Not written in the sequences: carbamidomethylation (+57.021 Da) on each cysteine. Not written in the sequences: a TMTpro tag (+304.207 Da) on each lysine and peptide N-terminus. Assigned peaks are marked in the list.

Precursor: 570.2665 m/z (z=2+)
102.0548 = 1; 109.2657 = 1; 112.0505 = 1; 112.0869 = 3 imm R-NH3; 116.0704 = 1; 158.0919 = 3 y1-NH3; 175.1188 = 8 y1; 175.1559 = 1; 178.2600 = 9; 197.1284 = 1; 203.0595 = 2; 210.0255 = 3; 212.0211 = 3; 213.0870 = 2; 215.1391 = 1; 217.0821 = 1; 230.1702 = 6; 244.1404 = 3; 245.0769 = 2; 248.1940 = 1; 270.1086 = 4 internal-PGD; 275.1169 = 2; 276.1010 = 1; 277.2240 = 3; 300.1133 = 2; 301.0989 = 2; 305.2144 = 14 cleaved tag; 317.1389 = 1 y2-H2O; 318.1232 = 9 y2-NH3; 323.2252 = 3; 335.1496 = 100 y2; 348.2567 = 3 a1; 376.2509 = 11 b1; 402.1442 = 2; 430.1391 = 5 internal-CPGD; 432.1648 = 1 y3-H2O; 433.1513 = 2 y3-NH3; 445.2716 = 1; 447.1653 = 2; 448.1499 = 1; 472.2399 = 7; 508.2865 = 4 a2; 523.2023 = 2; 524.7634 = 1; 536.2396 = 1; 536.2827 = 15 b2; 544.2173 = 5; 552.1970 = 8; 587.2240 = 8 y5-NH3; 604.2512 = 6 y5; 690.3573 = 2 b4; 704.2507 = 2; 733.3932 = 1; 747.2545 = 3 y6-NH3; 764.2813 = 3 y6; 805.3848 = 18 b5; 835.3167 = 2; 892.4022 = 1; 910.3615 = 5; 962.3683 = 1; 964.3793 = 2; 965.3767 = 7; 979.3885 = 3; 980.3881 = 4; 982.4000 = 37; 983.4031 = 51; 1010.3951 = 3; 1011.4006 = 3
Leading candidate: ACPGDCR
Certainty: 0.99
PTMs: only the fixed ones; Molecular formula: C38[13C]7H75N13[15N]2O15S2; Calculated mass: 1138.5184 Da; Matched intensity: 53%; Cleavages seen: 5 of 6

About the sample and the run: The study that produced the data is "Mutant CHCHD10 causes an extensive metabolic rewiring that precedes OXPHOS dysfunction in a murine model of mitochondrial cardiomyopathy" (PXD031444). Sample: Mus musculus. Sample conditions: material: heart. Digestion enzyme: trypsin. Precursors were fragmented using HCD; instrument: Orbitrap Fusion Lumos.